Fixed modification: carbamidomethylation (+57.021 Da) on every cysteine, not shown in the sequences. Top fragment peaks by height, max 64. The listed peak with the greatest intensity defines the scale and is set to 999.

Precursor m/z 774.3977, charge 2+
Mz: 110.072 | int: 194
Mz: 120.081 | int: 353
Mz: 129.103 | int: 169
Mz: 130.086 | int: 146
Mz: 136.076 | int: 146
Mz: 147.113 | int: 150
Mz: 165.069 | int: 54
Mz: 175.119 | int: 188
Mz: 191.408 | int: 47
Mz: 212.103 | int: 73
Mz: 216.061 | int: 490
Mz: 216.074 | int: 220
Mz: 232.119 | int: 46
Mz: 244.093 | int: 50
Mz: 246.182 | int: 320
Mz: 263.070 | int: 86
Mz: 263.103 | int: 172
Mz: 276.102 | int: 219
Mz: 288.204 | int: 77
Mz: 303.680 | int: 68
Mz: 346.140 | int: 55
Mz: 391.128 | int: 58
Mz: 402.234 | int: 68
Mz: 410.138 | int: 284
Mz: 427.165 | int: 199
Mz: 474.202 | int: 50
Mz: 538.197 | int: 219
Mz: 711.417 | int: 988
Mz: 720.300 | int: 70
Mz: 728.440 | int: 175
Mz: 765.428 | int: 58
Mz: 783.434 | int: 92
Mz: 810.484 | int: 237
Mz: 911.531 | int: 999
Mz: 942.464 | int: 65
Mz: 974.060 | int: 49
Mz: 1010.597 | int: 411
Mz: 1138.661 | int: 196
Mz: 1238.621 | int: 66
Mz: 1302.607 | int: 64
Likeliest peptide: FDM[+15.9949]QVTVPRPDVK, confident, 99%
Modified residues: oxidation on M3
Elemental formula: C68H110N18O21S
Monoisotopic mass: 1546.7814 Da
Mass error: -0.3 ppm
Explained intensity: 69%
Order taken from the database: F1-D2, P8-D11
Peak labels: y1 at 147.113; y2 at 246.182; y6 at 711.417; y7 at 810.484; y8 at 911.531; y9 at 1010.597; y10 at 1138.661; b2 at 263.103; b3 at 410.138; b4 at 538.197; b11 at 1302.607; y1-H2O at 129.103; y1-NH3 at 130.086; b3-CH4SO at 346.140; b4-CH4SO at 474.202; b6-H2O at 720.300; b11-CH4SO at 1238.621; internal DM[+15.9949] at 263.070; internal M[+15.9949]Q at 276.102; internal DM[+15.9949]Q at 391.128; immonium F at 120.081

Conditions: Recorded for this sample: material: SDS-PAGE gel band of immunoprecipitate; treatment: immunoprecipitation with monoclonal antibody; extract: antibody pull-down, in-gel digest. Enzymatic digestion was performed using trypsin. The peptide ions were fragmented by HCD.